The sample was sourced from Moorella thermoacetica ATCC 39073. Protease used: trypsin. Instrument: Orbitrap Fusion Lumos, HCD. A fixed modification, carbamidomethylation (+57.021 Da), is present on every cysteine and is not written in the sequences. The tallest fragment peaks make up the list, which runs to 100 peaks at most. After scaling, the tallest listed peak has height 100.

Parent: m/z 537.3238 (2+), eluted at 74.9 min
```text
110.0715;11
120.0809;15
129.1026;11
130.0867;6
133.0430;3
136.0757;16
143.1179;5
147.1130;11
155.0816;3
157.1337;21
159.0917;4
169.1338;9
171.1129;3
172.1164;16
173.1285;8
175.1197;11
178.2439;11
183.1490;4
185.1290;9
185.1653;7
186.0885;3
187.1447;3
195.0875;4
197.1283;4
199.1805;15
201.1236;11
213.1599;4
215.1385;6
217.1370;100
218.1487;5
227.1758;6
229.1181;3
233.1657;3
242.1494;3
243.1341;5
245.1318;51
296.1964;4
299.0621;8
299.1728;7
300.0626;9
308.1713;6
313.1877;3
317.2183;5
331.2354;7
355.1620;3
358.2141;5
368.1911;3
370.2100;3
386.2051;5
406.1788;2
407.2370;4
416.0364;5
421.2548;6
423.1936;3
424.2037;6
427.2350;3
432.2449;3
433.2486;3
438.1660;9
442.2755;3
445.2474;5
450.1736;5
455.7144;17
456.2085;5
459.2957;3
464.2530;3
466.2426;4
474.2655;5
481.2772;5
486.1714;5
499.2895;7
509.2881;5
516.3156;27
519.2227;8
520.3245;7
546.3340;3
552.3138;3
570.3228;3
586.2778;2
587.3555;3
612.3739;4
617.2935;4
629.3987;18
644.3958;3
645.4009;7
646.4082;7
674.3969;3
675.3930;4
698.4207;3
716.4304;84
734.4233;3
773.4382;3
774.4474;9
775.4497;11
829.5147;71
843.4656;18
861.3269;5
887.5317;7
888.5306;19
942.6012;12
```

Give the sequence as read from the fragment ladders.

From precursor m/z 537.3238 and charge 2+, the neutral mass comes to 1072.633 Da.

y series, C-terminal end first, starting from the mass of water plus a proton (19.018):
y1 147.1130: +128.0952 = K
y2 218.1487: +71.0357 = A
y3 331.2354: +113.0867 = L/I
y4 459.2957: +128.0603 = Q
y5 516.3156: +57.0199 = G
y6 629.3987: +113.0831 = L/I
y7 716.4304: +87.0317 = S
y8 829.5147: +113.0843 = L/I
y9 942.6012: +113.0865 = L/I
Last y ion to MH+: 131.04 = M

b series | from N-terminus | start H+ (1.007):
b2 245.1318: +244.1245 = a gap that may be F + P, or L/I + M (this step gives no order)
b3 358.2141: +113.0823 = L/I
b4 445.2474: +87.0333 = S

MLISIGQLAK matches; calculated mass 1072.631 Da. Telling L from I takes more than these masses.

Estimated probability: 99%
Ion assignments: 217.14 [a2] | 716.43 [y7] | 829.51 [y8] | 245.13 [b2] | 516.32 [y5] | 629.40 [y6] | 199.18 [int. LI-CO] | 942.60 [y9] | 201.12 [y2-NH3] | 147.11 [y1] | 129.10 [y1-H2O] | 299.17 [int. IGQ] | 331.24 [y3] | 499.29 [y5-NH3] | 130.09 [y1-NH3] | 227.18 [int. LI] | 358.21 [b3] | 218.15 [y2] | 445.25 [b4] | 386.21 [int. SIGQ] | 143.12 [int. IG-CO] | 612.37 [y6-NH3] | 427.24 [b4-H2O] | 698.42 [y7-H2O] | 370.21 [int. GQLA] | 459.30 [y4] | 171.11 [int. IG] | 242.15 [int. QL] | 186.09 [int. GQ] | 313.19 [int. QLA]
Probably mixed in: AIIEVIDGIK/2 at m/z 535.83, with 185.13 [b2] | 317.22 [y3] | 432.24 [y4] | 644.40 [y6] | 773.44 [y7]